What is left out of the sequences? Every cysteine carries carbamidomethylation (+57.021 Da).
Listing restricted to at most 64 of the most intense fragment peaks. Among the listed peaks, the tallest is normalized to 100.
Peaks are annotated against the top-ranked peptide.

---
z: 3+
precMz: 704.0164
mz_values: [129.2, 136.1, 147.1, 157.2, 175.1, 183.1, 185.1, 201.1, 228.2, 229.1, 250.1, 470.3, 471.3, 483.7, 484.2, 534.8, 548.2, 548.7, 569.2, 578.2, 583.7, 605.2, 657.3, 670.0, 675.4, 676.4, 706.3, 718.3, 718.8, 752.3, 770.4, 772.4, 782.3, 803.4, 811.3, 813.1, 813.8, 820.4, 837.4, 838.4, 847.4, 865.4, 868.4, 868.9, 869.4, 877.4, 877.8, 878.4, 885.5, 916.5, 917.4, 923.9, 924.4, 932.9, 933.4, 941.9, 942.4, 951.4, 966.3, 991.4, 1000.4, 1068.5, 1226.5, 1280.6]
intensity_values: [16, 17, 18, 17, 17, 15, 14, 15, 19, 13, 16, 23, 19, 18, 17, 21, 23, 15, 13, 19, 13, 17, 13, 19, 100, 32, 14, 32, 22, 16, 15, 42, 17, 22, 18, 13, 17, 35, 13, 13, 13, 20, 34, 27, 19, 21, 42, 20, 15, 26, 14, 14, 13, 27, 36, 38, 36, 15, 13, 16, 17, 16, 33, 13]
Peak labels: 675.4 y7, 877.8 y16++, 941.9 y17++, 820.4 y15++, 718.3 b13++, 676.4 y7 13C, 916.5 y9, 548.2 b10++, 803.4 y8, 228.2 b3, 578.2 y6, 147.1 y1, 991.4 y18++, 129.2 b2 or y1-H2O, 770.4 y14++, 917.4 y9 13C, 706.3 y13++, 966.3 b9, 657.3 y7-H2O
Peptide candidates:
- GAVEDVELDEVLKPGFGGIK plus a calcium ion in place of two protons (+37.947 Da), site not determined (prob. 0.90)
Protein's organism: Trichodesmium erythraeum | Neutral mass: 2109.027 Da

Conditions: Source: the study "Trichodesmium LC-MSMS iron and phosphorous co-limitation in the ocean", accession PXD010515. The sample was sourced from Trichodesmium erythraeum IMS101. Recorded for this sample: strain: IMS101. Digestion: trypsin. Mass spectrometer: Orbitrap Fusion. Fragment tolerance: 0.5 m/z.